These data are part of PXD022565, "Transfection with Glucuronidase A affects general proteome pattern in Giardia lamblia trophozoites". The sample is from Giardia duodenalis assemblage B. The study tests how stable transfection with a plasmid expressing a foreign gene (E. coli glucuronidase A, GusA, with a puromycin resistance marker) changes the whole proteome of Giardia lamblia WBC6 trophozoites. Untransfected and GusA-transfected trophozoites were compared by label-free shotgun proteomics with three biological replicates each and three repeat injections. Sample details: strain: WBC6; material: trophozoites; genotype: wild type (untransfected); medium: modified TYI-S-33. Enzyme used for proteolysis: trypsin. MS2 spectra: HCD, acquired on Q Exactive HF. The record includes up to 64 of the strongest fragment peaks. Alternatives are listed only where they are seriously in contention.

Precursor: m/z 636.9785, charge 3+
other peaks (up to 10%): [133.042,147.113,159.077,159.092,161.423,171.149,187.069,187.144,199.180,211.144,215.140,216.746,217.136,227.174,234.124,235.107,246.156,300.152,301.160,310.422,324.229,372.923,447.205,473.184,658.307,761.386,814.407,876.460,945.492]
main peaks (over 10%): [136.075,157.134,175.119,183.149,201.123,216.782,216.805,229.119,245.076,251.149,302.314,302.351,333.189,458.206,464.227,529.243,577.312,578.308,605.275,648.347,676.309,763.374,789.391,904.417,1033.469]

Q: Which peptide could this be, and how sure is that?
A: APSC[Carbamidomethyl]IFIDEIDAIMSAR (99%)

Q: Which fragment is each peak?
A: 175.119 y1, 246.156 y2, 333.189 y3, 464.227 y4, 577.312 y5, 648.347 y6, 763.374 y7, 876.460 y8, 529.243 b5, 676.309 b6, 789.391 b7, 904.417 b8, 1033.469 b9, 447.205 y4-NH3, 658.307 b6-H2O, 159.077 SA internal, 187.069 DA internal, 201.123 ID-CO internal, 229.119 ID internal, 245.076 DE internal, 458.206 PSC[Carbamidomethyl]I internal, 473.184 DEID internal, 605.275 PSC[Carbamidomethyl]IF internal, 133.042 imm. C(cam)

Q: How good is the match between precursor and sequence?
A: Error +0.8 ppm vs. calculated m/z 636.9780.

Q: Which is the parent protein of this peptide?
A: Katanin p60 ATPase-containing subunit A1 (KATNA1, A0A132NXZ2), residues 329 to 345.

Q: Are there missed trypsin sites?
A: No.